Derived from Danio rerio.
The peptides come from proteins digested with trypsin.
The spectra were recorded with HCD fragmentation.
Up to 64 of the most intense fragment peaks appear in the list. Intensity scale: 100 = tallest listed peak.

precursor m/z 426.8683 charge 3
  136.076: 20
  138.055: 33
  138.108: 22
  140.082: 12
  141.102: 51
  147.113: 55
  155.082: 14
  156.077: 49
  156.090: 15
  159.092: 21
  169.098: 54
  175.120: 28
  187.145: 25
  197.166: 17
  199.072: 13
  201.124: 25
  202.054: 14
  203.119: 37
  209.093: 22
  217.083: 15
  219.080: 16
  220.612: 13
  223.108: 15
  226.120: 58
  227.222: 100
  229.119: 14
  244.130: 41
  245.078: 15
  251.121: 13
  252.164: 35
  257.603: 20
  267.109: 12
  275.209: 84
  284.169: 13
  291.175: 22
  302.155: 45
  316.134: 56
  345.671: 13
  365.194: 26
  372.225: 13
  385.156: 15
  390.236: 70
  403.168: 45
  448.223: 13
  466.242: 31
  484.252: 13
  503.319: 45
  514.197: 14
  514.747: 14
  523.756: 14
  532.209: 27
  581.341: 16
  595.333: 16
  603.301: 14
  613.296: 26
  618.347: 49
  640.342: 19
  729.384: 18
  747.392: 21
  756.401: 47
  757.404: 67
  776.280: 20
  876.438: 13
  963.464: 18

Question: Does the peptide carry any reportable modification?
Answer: Yes, the peptide bears oxidation on M3.

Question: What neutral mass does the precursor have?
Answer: 1277.583 Da, found by subtracting 1.00728 from the m/z and multiplying the difference by 3.

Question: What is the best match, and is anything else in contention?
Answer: PAM[Oxidation]SEEDLDKK
Estimated confidence: 0.99

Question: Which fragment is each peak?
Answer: 147.113 (y1) | 275.209 (y2) | 138.108 (y2²⁺) | 390.236 (y3) | 503.319 (y4) | 252.164 (y4²⁺) | 618.347 (y5) | 747.392 (y6) | 876.438 (y7) | 963.464 (y8) | 169.098 (b2) | 316.134 (b3) | 403.168 (b4) | 532.209 (b5) | 776.280 (b7) | 372.225 (y3-H2O) | 729.384 (y6-H2O) | 365.194 (y6-H2O²⁺) | 385.156 (b4-H2O) | 514.197 (b5-H2O) | 141.102 (a2) | 199.072 (internal-SE-H2O) | 201.124 (internal-DL-CO) | 217.083 (internal-SE) | 219.080 (internal-AM[Oxidation]) | 229.119 (internal-DL) | 244.130 (internal-DK) | 245.078 (internal-ED)

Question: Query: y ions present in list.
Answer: y1, y2, y3, y4, y5, y6, y7 and y8.